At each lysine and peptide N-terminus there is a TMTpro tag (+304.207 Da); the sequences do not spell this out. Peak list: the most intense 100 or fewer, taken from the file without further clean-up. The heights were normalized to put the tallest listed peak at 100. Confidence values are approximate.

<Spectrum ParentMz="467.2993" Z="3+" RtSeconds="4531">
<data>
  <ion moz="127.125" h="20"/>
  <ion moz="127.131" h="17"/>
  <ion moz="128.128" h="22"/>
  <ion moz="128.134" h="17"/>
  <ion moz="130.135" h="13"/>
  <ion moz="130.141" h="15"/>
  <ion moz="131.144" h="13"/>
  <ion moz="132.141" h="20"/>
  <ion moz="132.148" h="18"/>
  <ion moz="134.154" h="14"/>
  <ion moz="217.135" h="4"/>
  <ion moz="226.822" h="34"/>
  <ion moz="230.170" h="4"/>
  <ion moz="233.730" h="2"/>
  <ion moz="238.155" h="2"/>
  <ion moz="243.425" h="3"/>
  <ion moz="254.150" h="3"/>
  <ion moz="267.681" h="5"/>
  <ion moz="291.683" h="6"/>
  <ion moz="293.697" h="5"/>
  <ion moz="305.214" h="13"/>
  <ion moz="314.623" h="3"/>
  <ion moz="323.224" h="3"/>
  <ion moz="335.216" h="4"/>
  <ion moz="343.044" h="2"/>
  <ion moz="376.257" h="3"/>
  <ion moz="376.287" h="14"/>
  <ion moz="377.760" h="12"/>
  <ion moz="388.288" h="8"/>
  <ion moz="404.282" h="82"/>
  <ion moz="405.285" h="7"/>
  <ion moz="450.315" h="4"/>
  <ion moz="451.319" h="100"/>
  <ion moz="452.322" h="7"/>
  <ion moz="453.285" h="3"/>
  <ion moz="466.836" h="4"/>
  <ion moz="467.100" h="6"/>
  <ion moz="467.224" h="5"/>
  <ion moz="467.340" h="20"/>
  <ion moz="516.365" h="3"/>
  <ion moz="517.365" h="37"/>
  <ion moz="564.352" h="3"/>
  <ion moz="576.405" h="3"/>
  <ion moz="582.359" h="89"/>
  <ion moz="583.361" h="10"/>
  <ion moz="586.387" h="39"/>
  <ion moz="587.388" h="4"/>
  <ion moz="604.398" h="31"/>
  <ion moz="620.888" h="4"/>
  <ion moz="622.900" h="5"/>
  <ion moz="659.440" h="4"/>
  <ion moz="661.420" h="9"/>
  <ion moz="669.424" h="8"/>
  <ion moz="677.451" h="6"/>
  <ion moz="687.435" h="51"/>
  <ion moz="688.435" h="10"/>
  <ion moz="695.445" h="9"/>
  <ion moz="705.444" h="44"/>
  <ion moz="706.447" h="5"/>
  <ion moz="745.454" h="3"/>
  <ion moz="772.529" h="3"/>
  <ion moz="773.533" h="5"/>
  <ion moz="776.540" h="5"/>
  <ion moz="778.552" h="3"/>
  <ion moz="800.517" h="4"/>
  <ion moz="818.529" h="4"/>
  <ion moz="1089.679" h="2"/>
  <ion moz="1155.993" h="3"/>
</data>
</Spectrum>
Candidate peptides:
* VISTLMK (confident, 99%)
Modifications: only the fixed ones
Calculated monoisotopic mass: 1398.8766 Da
Error: -0.3 ppm
Explained intensity: 79%
Backbone bonds with an ion: 6 of 6
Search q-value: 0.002
Protein: Uncharacterized protein (Bd2871, Q6MJB0)
Location: 106-112
What each peak is:
reporter ion: 127.125
reporter ion: 127.131
reporter ion: 128.128
reporter ion: 128.134
reporter ion: 130.135
reporter ion: 130.141
reporter ion: 131.144
reporter ion: 132.141
reporter ion: 132.148
reporter ion: 134.154
y2++: 291.683
intact tag: 305.214
a1+: 376.287
b1+: 404.282
b1+ 13C: 405.285
y1+: 451.319
y1+ 13C: 452.322
b2+: 517.365
y2-H2O+: 564.352
a3+: 576.405
y2+: 582.359
y2+ 13C: 583.361
b3-H2O+: 586.387
b3-H2O+ 13C: 587.388
b3+: 604.398
a4+: 677.451
b4-H2O+: 687.435
b4-H2O+ 13C: 688.435
y3+: 695.445
b4+: 705.444
b4+ 13C: 706.447
b5-H2O+: 800.517
b5+: 818.529

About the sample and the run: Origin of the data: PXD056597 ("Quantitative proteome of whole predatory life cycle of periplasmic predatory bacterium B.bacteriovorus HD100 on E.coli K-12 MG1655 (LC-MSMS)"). The sample was prepared from Bdellovibrio bacteriovorus HD100. Sample details: strain: HD100 and K-12 MG1655; material: cell pellet; genotype: wild type; medium: Ca/HEPES buffer. Protease for the digest: trypsin. The mass spectrometer was Orbitrap Fusion Lumos.